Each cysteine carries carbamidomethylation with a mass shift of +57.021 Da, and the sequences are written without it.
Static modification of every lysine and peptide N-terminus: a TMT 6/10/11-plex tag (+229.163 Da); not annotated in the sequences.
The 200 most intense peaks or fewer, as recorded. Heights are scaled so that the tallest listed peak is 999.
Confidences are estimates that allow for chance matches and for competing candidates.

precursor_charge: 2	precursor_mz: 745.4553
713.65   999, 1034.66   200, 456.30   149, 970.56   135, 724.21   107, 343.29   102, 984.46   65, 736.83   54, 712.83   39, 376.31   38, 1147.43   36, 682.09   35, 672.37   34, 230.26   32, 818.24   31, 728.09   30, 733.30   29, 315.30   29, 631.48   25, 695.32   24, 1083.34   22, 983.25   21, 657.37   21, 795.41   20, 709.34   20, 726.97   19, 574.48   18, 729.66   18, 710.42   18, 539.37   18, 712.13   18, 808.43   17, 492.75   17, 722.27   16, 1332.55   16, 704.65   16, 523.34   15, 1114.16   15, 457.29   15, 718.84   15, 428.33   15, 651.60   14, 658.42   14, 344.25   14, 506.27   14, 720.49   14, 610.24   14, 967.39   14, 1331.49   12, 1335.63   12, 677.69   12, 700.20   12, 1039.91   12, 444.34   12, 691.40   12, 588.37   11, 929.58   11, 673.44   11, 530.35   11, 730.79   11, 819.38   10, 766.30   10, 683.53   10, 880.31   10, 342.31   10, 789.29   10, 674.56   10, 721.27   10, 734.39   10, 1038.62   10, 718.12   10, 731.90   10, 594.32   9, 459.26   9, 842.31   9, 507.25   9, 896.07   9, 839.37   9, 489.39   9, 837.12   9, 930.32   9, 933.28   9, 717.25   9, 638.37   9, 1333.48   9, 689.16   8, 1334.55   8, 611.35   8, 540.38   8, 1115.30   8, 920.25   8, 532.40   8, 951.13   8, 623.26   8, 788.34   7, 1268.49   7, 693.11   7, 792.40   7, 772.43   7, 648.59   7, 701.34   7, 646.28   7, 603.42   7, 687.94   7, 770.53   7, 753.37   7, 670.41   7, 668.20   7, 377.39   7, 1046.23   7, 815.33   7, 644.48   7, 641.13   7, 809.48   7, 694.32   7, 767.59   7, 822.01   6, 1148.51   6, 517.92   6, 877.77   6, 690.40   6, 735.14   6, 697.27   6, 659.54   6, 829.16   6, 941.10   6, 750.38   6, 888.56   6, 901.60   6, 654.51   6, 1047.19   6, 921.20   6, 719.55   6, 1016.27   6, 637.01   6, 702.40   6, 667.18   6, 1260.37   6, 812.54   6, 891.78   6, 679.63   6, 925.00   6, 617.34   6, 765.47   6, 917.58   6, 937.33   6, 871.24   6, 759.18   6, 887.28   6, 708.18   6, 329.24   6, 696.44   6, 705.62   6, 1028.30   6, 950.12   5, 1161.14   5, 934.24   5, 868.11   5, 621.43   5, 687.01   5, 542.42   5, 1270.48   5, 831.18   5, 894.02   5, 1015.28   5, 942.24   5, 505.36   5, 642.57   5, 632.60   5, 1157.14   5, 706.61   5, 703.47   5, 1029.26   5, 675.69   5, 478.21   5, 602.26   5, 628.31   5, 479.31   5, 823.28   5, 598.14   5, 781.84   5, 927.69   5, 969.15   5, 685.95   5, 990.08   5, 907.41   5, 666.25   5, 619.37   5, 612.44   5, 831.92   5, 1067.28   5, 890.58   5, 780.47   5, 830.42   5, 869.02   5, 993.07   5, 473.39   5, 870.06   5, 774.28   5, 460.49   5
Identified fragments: 1034.66 y7 | 456.30 b2 | 343.29 b1 | 376.31 y1 | 1147.43 y8 | 315.30 a1 | 695.32 y4 | 795.41 b5 | 457.29 b2 13C | 377.39 y1 13C | 1148.51 y8 13C | 696.44 y4 13C
Peptide candidates:
1. IIPEITAM[Oxidation]K: 0.99
Monoisotopic mass: 1488.8991 Da
Error: -2.1 ppm
Share of listed intensity explained: 17%
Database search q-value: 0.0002
From protein: DNA topoisomerase 2-beta (TOP2B, Q02880)
Position in protein: 1242-1250
Species: Homo sapiens
Stretches of unproven order: P3-I5, T6-M8

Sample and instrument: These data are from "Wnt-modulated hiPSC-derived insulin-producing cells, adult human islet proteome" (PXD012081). Sample species: Homo sapiens. Cells and islets lysed, FASP digestion, TMT 11-plex labelling, offline basic pH reversed-phase fractionation into 12 fractions; nanoLC (Accucore C18, 2.5 h gradient) on Orbitrap Fusion with multi-notch SPS-MS3 quantification. Sample details: run type: fraction series; material: hiPSC-derived pancreatic endocrine cells and adult pancreatic islets (mixed in TMT pool); extract: basic pH reversed-phase peptide fraction. Protease for the digest: trypsin. Tandem mass spectra were obtained on Orbitrap Fusion by means of CID fragmentation. Fragment masses are of low resolution, good to about 0.5 m/z.